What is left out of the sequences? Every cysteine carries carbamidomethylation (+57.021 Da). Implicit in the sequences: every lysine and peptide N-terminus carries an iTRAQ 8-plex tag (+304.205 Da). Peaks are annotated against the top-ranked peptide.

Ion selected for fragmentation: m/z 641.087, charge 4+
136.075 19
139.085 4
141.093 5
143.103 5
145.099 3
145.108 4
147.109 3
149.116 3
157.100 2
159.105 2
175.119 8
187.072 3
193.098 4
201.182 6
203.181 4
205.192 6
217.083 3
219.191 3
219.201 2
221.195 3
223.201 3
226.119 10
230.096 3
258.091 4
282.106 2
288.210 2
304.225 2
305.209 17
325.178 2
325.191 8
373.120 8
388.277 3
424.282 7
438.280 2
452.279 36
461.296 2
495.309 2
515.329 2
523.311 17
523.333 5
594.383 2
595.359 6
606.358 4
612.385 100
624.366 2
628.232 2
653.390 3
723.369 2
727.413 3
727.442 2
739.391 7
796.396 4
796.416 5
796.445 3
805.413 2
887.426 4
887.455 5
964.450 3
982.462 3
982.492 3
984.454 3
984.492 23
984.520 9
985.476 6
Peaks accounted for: y1 at 175.119; y4 at 515.329; y5 at 612.385; y6 at 727.413; y7 at 887.426; y8 at 984.492; b1 at 452.279; b2 at 523.311; b3 at 624.366; b4 at 739.391; b5 at 796.416; b7 at 982.492; y5-NH3 at 595.359; b3-H2O at 606.358; b7-H2O at 964.450; a1 at 424.282; internal-GE at 187.072; internal-TD at 217.083; internal-PQ at 226.119; internal-PC-CO at 230.096; internal-PC at 258.091; internal-PCD at 373.120; internal-GYK at 653.390; internal-KPCD at 805.413; imm Y at 136.075
First choice: FATDGEGYKPCDPQVIR
Confidence in the match: 0.99
Other contenders: none found
Modifications: only the fixed ones
Theoretical neutral mass: 2560.3205 Da
Share of listed intensity explained: 65%

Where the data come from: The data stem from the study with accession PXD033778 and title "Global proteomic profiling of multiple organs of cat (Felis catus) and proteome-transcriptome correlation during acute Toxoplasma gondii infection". The sample derives from Felis catus. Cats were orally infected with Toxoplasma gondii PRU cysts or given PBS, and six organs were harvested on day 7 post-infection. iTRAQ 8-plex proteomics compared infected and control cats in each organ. Sample conditions: time: 7 days post-infection. The digestion used trypsin. Instrument = TripleTOF 5600.